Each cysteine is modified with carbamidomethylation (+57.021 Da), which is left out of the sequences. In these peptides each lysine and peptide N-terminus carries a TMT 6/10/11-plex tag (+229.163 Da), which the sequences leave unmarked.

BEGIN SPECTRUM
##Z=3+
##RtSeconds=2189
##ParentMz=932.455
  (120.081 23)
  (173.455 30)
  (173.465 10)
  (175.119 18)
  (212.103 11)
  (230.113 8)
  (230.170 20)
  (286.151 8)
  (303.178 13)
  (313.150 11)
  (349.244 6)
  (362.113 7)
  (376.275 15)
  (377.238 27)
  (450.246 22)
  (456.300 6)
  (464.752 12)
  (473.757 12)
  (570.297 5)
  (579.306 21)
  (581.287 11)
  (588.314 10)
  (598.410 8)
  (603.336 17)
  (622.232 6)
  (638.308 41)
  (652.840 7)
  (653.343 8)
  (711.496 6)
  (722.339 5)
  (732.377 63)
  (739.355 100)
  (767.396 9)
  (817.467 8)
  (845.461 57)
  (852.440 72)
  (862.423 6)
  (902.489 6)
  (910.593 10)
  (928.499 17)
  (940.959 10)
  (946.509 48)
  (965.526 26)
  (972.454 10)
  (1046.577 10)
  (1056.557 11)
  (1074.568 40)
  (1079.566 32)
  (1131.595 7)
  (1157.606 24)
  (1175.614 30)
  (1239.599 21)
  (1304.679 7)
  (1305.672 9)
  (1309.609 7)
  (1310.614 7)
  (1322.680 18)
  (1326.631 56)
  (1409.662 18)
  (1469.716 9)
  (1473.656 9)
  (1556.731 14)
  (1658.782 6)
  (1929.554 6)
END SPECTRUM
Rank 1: FPEELTQTFM[Oxidation]SCNLITGMFQR
Est. probability: 99%
Other possibilities: none in contention
PTMs: oxidation on M10
Chemical formula: C120[13C]4H192N29[15N]O37S3
Bonds covered: 19 of 20
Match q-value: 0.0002
Protein match: Elongation factor 1-gamma (EEF1G, P26641)
Protein positions: 328-348
Protein's organism: Homo sapiens
Precursor neutral mass: 2794.343 Da
Residues the ladder does not order: P2-E3
Explained peaks: 120.081 -> immonium F; 175.119 -> y1; 212.103 -> internal TQ-H2O; 230.113 -> internal TQ; 230.170 -> intact tag; 286.151 -> y2-NH3; 303.178 -> y2; 349.244 -> a1; 362.113 -> internal SCN; 377.238 -> b1; 450.246 -> y3; 581.287 -> y4; 603.336 -> b3; 638.308 -> y5; 732.377 -> b4; 739.355 -> y6; 817.467 -> a5; 845.461 -> b5; 852.440 -> y7; 928.499 -> b6-H2O; 946.509 -> b6; 965.526 -> y8; 1046.577 -> a7; 1056.557 -> b7-H2O; 1074.568 -> b7; 1079.566 -> y9; 1157.606 -> b8-H2O; 1175.614 -> b8; 1239.599 -> y10; 1304.679 -> b9-H2O; 1305.672 -> b9-H2O+i; 1309.609 -> y11-NH3; 1310.614 -> y11-NH3+i; 1322.680 -> b9; 1326.631 -> y11; 1409.662 -> y12-CH4SO; 1469.716 -> b10; 1473.656 -> y12; 1556.731 -> y13-CH4SO

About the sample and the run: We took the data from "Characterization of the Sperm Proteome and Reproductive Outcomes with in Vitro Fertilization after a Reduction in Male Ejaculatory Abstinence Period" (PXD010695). The analysed material came from Homo sapiens. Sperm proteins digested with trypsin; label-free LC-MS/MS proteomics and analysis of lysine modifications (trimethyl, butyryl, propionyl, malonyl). Sample details: material: sperm from semen; clinical group: normal. Digestion was done with trypsin. The instrument was Orbitrap Fusion, and the fragmentation method was HCD.